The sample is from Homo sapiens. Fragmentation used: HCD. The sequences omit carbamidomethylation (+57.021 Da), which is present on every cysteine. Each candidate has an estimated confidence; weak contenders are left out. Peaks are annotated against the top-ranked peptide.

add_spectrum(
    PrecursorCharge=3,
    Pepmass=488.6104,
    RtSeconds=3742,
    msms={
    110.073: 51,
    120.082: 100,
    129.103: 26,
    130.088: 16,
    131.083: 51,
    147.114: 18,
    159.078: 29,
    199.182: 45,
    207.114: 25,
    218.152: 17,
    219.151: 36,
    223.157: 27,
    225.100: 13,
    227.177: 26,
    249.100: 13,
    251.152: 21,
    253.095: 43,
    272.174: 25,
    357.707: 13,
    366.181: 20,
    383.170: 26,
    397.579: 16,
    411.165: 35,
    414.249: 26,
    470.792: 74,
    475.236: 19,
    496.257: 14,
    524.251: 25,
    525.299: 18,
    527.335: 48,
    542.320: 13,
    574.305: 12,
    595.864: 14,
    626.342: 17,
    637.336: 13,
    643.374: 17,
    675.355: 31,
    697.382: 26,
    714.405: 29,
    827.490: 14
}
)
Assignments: y2 (272.17), y5 (542.32), y6 (643.37), y7 (714.41), y7^2 (357.71), y8 (827.49), y8^2 (414.25), y9^2 (470.79), y10^2 (527.34), y11^2 (595.86), y11^3 (397.58), b2 (159.08), b4 (411.17), b5 (524.25), b6 (637.34), y6-17 (626.34), y7-17 (697.38), a2 (131.08), a4 (383.17), a5 (496.26), int. II-28 (199.18), int. HI-28 (223.16), int. DH-28 (225.10), int. II (227.18), int. HI (251.15), int. DH (253.10), int. DHI (366.18), imm H (110.07)
Possible identities:
  SADHIIIATGGRPR - almost certain, 99%
Monoisotopic mass: 1462.8005 Da
Observed mass: 1462.809 Da
Residues the ladder does not order: S1-A2, G10-R12, P13-R14